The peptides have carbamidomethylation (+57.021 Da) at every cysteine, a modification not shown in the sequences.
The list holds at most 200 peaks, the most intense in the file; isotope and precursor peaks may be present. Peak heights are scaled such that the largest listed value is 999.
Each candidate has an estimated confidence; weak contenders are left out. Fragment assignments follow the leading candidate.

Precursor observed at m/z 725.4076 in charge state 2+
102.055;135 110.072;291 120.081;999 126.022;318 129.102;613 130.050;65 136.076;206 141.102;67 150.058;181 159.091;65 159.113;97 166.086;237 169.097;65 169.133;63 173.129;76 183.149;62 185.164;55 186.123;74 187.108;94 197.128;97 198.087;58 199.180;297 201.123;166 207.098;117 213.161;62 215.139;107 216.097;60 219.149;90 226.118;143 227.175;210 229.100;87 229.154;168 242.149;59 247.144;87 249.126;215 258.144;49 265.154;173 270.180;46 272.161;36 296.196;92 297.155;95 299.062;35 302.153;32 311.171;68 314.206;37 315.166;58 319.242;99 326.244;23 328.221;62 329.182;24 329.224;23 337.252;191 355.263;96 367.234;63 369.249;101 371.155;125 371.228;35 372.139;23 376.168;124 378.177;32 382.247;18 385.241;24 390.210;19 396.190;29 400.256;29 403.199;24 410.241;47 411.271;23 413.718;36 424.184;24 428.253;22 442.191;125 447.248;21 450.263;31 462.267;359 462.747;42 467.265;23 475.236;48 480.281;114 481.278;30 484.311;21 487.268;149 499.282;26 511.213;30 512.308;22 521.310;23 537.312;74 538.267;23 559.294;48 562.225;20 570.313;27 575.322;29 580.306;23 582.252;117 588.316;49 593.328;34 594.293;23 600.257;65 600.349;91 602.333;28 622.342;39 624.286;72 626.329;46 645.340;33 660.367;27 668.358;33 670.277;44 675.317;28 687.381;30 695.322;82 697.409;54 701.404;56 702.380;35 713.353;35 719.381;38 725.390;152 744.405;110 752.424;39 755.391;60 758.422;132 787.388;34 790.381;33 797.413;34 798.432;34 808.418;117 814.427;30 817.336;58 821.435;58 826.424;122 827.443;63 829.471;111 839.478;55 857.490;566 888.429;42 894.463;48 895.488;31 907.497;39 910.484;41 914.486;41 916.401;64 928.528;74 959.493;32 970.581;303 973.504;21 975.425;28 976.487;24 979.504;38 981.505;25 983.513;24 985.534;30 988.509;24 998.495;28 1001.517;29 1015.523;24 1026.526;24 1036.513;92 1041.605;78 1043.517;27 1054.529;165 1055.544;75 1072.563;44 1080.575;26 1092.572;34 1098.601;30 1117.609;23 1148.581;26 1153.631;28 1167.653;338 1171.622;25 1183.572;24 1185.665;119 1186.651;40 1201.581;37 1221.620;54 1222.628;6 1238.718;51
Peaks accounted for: y1 +F (166.09), y2 +V (265.15), y6 (593.33), b5 (487.27), b6 +L (600.35), b7 +T (701.40), b8 +G (758.42), b9 +V (857.49), b10 +I (970.58), b11 +A (1041.61), b11 2+ (521.31), b13 +GS (1185.67), y2-H2O (247.14), y6-H2O (575.32), b9-H2O (839.48), b11-H2O 2+ (512.31), b13-H2O (1167.65), int AGS-H2O (198.09), int AGS (216.10), int IAG (242.15), int TGV (258.14), int GVI (270.18), int LTG (272.16), int GML (302.15), int AGSV (315.17), int IAGS (329.18), int LTGV (371.23), int GMLT (403.20), Imm-F (120.08)
Peptide matches:
* IGKGMLTGVIAGSVF	almost certain, 99%
Mods: none; Molecular formula: C66H112N16O18S; Calculated monoisotopic mass: 1448.8061 Da; Error: -3.8 ppm; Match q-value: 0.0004; Protein: Triokinase/FMN cyclase (Tkfc, Q8VC30); Neutral mass: 1448.801 Da; Stretches of unproven order: I1-M5, G12-S13

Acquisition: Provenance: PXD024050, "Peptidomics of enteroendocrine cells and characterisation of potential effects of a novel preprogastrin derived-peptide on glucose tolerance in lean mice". Sample source (organism): Mus musculus. Digestion: none; peptides measured without protease treatment. The peptides were measured on Q Exactive.